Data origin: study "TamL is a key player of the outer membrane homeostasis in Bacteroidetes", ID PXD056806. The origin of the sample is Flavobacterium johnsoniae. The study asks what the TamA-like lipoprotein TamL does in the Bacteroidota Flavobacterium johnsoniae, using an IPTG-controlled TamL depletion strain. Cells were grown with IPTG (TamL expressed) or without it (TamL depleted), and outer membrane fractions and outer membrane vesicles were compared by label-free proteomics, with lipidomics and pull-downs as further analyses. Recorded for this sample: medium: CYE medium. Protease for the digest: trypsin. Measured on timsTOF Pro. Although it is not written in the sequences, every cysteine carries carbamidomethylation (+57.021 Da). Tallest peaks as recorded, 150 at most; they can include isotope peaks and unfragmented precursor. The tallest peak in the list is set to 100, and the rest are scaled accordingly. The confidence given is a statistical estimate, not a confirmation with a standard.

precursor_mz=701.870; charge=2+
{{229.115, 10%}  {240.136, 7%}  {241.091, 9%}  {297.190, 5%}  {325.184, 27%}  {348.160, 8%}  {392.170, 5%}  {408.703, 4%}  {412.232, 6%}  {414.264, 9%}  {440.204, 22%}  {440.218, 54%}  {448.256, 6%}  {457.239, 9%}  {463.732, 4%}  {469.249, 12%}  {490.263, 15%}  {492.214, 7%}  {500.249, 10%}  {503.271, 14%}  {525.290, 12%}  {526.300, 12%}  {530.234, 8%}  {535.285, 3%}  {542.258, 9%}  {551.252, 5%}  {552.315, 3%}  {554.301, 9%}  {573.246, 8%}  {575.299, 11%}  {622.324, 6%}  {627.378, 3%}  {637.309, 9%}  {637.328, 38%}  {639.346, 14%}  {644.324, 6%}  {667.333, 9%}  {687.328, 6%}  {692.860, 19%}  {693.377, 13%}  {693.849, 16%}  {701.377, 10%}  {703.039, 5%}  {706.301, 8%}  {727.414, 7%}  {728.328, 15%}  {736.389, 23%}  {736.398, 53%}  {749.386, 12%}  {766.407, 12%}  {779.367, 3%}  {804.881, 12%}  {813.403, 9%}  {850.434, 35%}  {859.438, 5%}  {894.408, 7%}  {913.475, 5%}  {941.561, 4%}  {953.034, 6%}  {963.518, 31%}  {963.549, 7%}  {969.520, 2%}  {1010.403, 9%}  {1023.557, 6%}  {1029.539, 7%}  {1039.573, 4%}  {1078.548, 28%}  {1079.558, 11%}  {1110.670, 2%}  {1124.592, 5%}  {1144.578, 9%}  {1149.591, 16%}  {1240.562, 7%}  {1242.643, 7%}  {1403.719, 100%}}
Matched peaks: y5 = 490.263, y6 +F = 637.328, y7 +V = 736.398, y8 +N = 850.434, y9 +L = 963.518, y10 +D = 1078.548, y11 +A = 1149.591, y11^2+ = 575.299, b4 = 325.184, b5 +D = 440.218, b7 +LN = 667.333, b8 +V = 766.407, b9 +F = 913.475, y13-H2O^2+ = 644.324, b6-H2O = 535.285, b8-NH3 = 749.386, a4 = 297.190, a7 = 639.346, prec-H2O^2+ = 692.860, y10 M+1 = 1079.558
Potential peptides:
1) PGVADLNVFGGQTK 99%
PTMs: none; Calculated monoisotopic mass: 1401.7252 Da; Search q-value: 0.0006; Observed mass: 1401.725 Da; Peptide ends: one end was not made by the enzyme; Order not shown by the fragments: P1-V3, G10-K14